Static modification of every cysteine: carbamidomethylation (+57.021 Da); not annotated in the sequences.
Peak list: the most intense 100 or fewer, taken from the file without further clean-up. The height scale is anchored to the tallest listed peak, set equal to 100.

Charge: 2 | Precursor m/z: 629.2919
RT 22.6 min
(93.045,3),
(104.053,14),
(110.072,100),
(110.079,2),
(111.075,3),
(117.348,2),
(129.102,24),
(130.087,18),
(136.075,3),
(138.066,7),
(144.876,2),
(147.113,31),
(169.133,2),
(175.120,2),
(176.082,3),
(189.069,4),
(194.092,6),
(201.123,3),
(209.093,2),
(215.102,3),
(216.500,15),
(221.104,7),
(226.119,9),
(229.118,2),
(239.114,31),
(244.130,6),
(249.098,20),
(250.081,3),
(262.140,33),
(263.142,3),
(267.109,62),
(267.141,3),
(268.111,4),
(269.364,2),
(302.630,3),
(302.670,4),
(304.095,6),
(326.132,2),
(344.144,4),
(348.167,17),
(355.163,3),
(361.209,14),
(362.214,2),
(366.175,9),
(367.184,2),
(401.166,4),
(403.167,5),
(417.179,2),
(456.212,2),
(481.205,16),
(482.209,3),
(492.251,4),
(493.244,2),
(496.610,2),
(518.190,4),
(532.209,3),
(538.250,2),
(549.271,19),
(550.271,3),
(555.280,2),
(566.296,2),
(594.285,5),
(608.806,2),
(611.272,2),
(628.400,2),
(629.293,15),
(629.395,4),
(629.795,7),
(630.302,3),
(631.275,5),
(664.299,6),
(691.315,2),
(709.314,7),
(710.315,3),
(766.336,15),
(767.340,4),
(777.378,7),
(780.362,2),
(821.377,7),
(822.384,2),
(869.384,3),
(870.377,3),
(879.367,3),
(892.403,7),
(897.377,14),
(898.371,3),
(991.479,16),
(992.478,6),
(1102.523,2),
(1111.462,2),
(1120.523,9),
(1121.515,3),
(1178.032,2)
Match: HEVDIDGMVDK
Reliability: firm
PTMs: none | Formula: C52H84N14O20S | Error: -1.2 ppm | Matched intensity: 82% | From protein: L-threonine 3-dehydrogenase, mitochondrial (EmuJ_000511900, A0A068Y017) | Measured neutral mass: 1256.569 Da | Residues whose order the peaks leave open: none
Ions assigned: immonium H (110.072) | b2 (267.109) | y2 (262.140) | a2 (239.114) | y1 (147.113) | y1-18 (129.102) | b2-18 (249.098) | y5 (549.271) | y1-17 (130.087) | b3-18 (348.167) | y9 (991.479) | b4 (481.205) | b7 (766.336) | precursor^2 (629.293) | immonium M (104.053) | y3 (361.209) | b8 (897.377) | b3 (366.175) | y10 (1120.523) | y8 (892.403) | precursor^2 isotope (629.795) | b6 (709.314) | y7 (777.378) | y2-18 (244.130) | y9 isotope (992.478) | y6 (664.299) | internal DGM (304.095) | b5 (594.285) | internal DGMV (403.167) | y4 (492.251) | b7 isotope (767.340) | b2 isotope (268.111) | internal DIDG (401.166) | internal GM (189.069) | internal EVD (344.144) | y5 isotope (550.271) | internal VD (215.102) | b4 isotope (482.209) | b8-18 (879.367) | internal EV-28 (201.123) | a8 (869.384) | y2 isotope (263.142) | b6^2 (355.163) | immonium H isotope (111.075) | b6 isotope (710.315) | precursor^2 2nd isotope (630.302) | a5 (566.296) | y10-18 (1102.523) | b6-18 (691.315) | y3 isotope (362.214) | b10 (1111.462) | internal IDGM (417.179) | internal EVD-18 (326.132) | internal EV (229.118)

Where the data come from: Sample from Echinococcus multilocularis. Conditions of this sample: material: metacestode vesicle tissue; method: nanoLC C18, Q Exactive, data-dependent label-free. The proteins were cleaved with trypsin. The experiment used HCD for fragmentation.